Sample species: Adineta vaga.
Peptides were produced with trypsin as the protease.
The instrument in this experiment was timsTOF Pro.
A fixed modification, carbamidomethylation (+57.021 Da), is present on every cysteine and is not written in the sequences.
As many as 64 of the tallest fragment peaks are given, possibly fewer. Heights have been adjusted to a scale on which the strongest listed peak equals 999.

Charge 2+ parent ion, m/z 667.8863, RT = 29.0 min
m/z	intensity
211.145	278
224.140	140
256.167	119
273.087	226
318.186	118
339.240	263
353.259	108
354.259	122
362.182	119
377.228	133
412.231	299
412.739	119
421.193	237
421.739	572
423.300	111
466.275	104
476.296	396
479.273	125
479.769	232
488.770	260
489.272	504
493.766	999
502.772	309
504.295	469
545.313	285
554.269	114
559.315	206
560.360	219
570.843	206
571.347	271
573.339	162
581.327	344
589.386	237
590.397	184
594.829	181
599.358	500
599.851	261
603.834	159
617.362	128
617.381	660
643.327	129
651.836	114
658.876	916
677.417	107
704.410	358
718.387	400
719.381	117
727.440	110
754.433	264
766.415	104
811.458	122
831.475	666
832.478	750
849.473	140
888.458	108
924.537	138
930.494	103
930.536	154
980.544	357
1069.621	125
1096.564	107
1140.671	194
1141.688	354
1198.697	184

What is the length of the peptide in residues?
Number of residues: 12.

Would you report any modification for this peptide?
Modifications to report: none.

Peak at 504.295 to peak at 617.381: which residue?
The spacing of 113.086 matches leucine or isoleucine (L/I), whose residue mass is 113.084.

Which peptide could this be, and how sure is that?
HGPLVLHSYLAK (99%)

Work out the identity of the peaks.
581.327 [y_5], 718.387 [y_6], 831.475 [y_7], 930.536 [y_8], 1140.671 [y_10], 570.843 [y_10^2], 599.358 [y_11^2], 504.295 [b_5], 617.381 [b_6], 754.433 [b_7], 502.772 [b_9^2], 559.315 [b_10^2], 594.829 [b_11^2], 412.231 [b_8-H2O^2], 493.766 [b_9-H2O^2], 476.296 [a_5], 589.386 [a_6], 658.876 [precursor-H2O^2], 211.145 [int. PL], 423.300 [int. PLVL], 560.360 [int. PLVLH], 571.347 [y_10^2 isotope]

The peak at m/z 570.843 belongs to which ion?
m/z 570.843 is due to y_10^2, that is, the last 10 residues (PLVLHSYLAK), charge 2+.